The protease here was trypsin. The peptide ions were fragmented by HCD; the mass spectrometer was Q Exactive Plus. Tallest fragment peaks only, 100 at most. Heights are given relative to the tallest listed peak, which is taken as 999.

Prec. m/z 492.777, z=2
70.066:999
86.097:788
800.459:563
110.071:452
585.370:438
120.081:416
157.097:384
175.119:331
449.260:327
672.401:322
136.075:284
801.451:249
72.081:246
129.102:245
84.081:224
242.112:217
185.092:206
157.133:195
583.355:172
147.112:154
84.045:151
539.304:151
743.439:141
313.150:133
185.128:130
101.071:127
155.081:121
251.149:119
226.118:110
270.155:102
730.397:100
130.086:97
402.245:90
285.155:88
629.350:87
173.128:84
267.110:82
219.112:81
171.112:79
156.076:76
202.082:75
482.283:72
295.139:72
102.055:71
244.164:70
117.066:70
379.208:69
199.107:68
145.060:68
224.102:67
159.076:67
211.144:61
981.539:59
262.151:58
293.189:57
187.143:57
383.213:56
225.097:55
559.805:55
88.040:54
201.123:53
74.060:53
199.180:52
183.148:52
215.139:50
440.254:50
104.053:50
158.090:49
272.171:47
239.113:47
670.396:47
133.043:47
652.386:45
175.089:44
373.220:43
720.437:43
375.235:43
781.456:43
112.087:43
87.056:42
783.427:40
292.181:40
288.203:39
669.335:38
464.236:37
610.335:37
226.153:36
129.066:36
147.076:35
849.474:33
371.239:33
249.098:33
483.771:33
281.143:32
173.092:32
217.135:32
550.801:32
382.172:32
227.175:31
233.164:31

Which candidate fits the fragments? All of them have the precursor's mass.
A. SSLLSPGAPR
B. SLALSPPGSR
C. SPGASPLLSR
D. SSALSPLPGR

(C)
For the b and y ions, the match counts are 3 for A, 4 for B, 12 for C and 2 for D.

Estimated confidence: confident, 99%
Fragment matches:
  70.066 Imm-P
  86.097 Imm-L/I
  101.071 int(GA-CO)
  112.087 Imm-R-NH3
  129.066 int(GA)
  155.081 int(PG)
  157.097 a2
  158.090 y1-NH3
  159.076 int(AS)
  173.128 int(LS-CO)
  175.119 y1
  183.148 int(PL-CO)
  185.092 b2
  199.180 int(LL-CO)
  201.123 int(LS)
  211.144 int(PL)
  224.102 b3-H2O
  226.118 int(PGA)
  227.175 int(LL)
  242.112 b3
  262.151 y2
  285.155 a4
  293.189 y5 2+
  295.139 b4-H2O
  313.150 b4
  375.235 y3
  382.172 b5-H2O
  440.254 y9-H2O 2+
  449.260 y9 2+
  483.771 p-H2O 2+
  585.370 y5
  672.401 y6
  743.439 y7
  783.427 y8-NH3
  800.459 y8